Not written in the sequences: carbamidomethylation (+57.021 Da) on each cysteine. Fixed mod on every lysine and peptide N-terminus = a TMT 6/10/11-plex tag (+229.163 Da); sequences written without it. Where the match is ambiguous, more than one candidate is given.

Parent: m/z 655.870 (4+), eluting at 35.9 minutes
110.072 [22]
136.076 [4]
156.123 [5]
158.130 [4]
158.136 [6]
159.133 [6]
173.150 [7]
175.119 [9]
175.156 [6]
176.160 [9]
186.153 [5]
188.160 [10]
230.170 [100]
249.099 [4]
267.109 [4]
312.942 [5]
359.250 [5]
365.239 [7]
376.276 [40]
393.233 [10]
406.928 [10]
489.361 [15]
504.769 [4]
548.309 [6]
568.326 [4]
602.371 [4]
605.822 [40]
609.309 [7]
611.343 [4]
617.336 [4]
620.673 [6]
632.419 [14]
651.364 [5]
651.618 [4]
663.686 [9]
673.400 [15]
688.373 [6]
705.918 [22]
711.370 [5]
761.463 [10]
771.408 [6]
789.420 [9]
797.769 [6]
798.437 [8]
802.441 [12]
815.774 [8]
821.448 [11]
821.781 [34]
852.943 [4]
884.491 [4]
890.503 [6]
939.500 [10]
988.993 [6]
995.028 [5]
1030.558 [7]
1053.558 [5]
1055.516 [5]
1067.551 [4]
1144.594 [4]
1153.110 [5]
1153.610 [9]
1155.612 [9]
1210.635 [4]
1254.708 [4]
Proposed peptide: YSEKEDKYEEE[+14.0157]IK [0.90]
Modified residues: methylation on E11
Bond coverage: 10 of 12
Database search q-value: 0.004
From protein: Tropomyosin alpha-4 chain (Tpm4, Q6IRU2)
Taxon: Mus musculus
Matched peaks: 136.076 (imm. Y), 230.170 (intact tag), 359.250 (y1-NH3), 365.239 (a1), 376.276 (y1), 393.233 (b1), 489.361 (y2), 548.309 (b5²⁺), 605.822 (b6²⁺), 609.309 (b3), 620.673 (b9³⁺), 632.419 (y3), 651.364 (precursor-H2O⁴⁺), 651.618 (precursor-NH3⁴⁺), 663.686 (b10³⁺), 705.918 (y7²⁺), 711.370 (b11³⁺), 761.463 (y4), 890.503 (y5), 995.028 (b10²⁺), 1053.558 (y6), 1210.635 (b6)

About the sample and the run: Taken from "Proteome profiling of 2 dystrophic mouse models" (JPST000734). The analysed material came from Mus musculus. Sample conditions: strain: C57BL/6 background; material: tibialis anterior muscle; health: mixed: healthy and Duchenne muscular dystrophy models; time: 16 weeks of age; multiplexed genotypes: wild type, mdx, mdx52 (3 mice each); fraction: IEF fraction 62. The protease here was trypsin. The instrument was Q Exactive, and the fragmentation method was HCD.